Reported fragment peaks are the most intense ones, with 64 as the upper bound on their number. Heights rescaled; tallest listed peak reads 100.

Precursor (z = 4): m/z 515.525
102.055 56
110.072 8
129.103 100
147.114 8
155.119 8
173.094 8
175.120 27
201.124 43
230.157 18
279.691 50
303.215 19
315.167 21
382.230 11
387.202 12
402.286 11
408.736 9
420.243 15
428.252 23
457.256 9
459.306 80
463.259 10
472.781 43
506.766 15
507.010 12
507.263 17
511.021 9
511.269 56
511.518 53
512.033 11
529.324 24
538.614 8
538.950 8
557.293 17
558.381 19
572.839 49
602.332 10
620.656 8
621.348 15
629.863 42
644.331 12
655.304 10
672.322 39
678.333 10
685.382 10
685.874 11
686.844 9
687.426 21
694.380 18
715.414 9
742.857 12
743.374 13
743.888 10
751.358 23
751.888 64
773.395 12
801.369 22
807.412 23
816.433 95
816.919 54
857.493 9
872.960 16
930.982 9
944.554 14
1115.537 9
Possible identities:
1) KADIEDENSLKEEVGVKR | 0.99
Share of listed intensity explained: 65%
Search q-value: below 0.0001
Source protein: Conserved hypothetical archaeal protein (MMP0177, Q6M0U1)
Protein positions: 47-64
Precursor neutral mass: 2058.071 Da
Stretches of unproven order: none
Fragment ions:
102.055 56 Imm-E
110.072 8 ?
129.103 100 ?
147.114 8 ?
155.119 8 ?
173.094 8 ?
175.120 27 y1
201.124 43 internal SL
230.157 18 y4^2+
279.691 50 y5^2+
303.215 19 y2
315.167 21 b3
382.230 11 y10^3+
387.202 12 ?
402.286 11 y3
408.736 9 y7^2+
420.243 15 y11^3+
428.252 23 b4
457.256 9 ?
459.306 80 y4
463.259 10 y12^3+
472.781 43 y8^2+
506.766 15 ?
507.010 12 ?
507.263 17 ?
511.021 9 precursor-H2O^4+
511.269 56 precursor-NH3^4+
511.518 53 precursor-NH3^4+ M+1
512.033 11 ?
529.324 24 y9^2+
538.614 8 ?
538.950 8 ?
557.293 17 b5
558.381 19 y5
572.839 49 y10^2+
602.332 10 ?
620.656 8 y16^3+
621.348 15 y11-NH3^2+
629.863 42 y11^2+
644.331 12 y17^3+
655.304 10 b6-NH3
672.322 39 b6
678.333 10 ?
685.382 10 y12-H2O^2+
685.874 11 y12-NH3^2+
686.844 9 b12^2+
687.426 21 y6
694.380 18 y12^2+
715.414 9 ?
742.857 12 ?
743.374 13 ?
743.888 10 ?
751.358 23 b13^2+
751.888 64 ?
773.395 12 ?
801.369 22 b7
807.412 23 y14-H2O^2+
816.433 95 ?
816.919 54 ?
857.493 9 ?
872.960 16 y15^2+
930.982 9 ?
944.554 14 y8
1115.537 9 b10

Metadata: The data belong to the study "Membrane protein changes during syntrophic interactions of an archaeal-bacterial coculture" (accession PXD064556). Organisms in this study: Nitratidesulfovibrio vulgaris str. Hildenborough and Methanococcus maripaludis S2. Conditions of this sample: material: whole cells; medium: CCMA medium, anaerobic, 37 °C; time: stationary phase. The protein sample was treated with trypsin for digestion. Tandem mass spectra were obtained on Orbitrap Exploris 480 by means of HCD fragmentation.